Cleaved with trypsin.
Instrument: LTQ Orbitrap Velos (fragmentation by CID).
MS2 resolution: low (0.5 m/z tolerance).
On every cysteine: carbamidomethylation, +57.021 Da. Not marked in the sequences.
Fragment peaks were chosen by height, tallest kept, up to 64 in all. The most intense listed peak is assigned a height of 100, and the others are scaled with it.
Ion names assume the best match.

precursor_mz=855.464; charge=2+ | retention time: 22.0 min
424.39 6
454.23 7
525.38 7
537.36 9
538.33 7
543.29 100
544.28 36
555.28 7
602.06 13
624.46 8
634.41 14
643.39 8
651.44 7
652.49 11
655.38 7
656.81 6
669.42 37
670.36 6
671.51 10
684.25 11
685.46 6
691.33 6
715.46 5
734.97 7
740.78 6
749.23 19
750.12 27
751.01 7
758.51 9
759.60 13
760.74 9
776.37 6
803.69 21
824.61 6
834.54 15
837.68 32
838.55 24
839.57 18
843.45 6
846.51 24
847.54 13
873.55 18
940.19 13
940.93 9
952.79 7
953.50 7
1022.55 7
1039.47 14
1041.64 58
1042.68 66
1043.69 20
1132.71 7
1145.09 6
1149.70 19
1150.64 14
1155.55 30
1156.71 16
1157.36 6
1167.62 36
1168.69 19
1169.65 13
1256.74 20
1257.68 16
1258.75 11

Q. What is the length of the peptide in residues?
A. 17 residues in total.

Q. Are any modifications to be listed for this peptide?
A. Nope.

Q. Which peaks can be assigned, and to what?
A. b5 = 454.23, y5-18 = 525.38, b6-18 = 537.36, y5 = 543.29, y5+i = 544.28, b6 = 555.28, b7-18 = 651.44, b7-17 = 652.49, b7 = 669.42, b7+i = 670.36, y6 = 671.51, y7 = 758.51, b9 = 837.68, p-18^2 = 846.51, y8 = 873.55, b11-17 = 1022.55, b11 = 1039.47, y10 = 1041.64, b12-18 = 1149.70, y11 = 1155.55, y11+i = 1156.71, b12 = 1167.62, b12+i = 1168.69, y12 = 1256.74, y12+i = 1257.68

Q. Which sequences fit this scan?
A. VLLGATNPADSQPGTIR
Match confidence: very strong, 99%
Alternative assignments: -